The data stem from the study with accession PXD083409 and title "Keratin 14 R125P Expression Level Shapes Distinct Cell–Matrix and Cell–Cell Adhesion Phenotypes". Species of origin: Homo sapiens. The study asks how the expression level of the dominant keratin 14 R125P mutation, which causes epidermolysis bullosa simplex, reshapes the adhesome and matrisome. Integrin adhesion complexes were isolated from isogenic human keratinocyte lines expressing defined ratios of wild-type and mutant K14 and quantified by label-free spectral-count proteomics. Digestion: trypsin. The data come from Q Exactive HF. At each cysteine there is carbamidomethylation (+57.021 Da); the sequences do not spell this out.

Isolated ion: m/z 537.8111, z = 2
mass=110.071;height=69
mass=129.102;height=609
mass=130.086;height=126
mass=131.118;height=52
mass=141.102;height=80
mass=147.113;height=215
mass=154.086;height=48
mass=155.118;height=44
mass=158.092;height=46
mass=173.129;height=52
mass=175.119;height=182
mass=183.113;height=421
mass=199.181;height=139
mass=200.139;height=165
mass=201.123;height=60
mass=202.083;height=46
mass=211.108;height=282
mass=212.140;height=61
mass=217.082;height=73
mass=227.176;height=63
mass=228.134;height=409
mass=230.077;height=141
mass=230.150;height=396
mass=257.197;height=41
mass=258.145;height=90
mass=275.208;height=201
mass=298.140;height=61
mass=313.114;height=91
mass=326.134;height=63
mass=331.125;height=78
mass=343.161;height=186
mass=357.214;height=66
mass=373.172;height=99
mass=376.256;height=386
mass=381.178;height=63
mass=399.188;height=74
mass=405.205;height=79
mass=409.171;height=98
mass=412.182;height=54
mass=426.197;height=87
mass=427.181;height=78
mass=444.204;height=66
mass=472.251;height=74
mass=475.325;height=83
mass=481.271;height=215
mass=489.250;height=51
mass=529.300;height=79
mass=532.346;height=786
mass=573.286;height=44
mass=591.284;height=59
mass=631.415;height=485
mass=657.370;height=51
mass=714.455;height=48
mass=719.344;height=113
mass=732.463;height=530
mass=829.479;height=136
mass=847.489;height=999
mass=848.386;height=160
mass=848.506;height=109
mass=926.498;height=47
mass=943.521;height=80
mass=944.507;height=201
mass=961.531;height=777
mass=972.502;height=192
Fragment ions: y(1) at 147.11 | y(2) at 275.21 | y(3) at 376.26 | y(4) at 475.33 | y(5) at 532.35 | y(6) at 631.42 | y(7) at 732.46 | y(8) at 847.49 | y(9) at 961.53 | y(9) 2+ at 481.27 | b(2) at 228.13 | b(3) at 343.16 | y(1)-H2O at 129.10 | y(1)-NH3 at 130.09 | y(2)-H2O at 257.20 | y(7)-H2O at 714.46 | y(8)-H2O at 829.48 | y(9)-H2O at 943.52 | y(9)-NH3 at 944.51 | b(2)-NH3 at 211.11 | b(3)-NH3 at 326.13 | b(4)-H2O at 426.20 | b(4)-NH3 at 427.18 | a(2) at 200.14 | p-NH3 2+ at 529.30 | TV-CO internal at 173.13 | TV-H2O internal at 183.11 | TV internal at 201.12 | ND-CO internal at 202.08 | TK-H2O internal at 212.14 | DT internal at 217.08 | ND internal at 230.08 | TK internal at 230.15 | TVG internal at 258.15 | NDT-H2O internal at 313.11 | NDT internal at 331.13 | TVGV internal at 357.21 | DTVG internal at 373.17
Top candidate: LNDTVGVTKK
Posterior probability: 99%
Other possibilities: -
Formula: C46H83N13O16; Calculated monoisotopic mass: 1073.6081 Da; Matched intensity: 81%; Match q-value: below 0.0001; Protein: Laminin subunit alpha-3 (LAMA3, Q16787); Organism: Homo sapiens; Precursor neutral mass: 1073.608 Da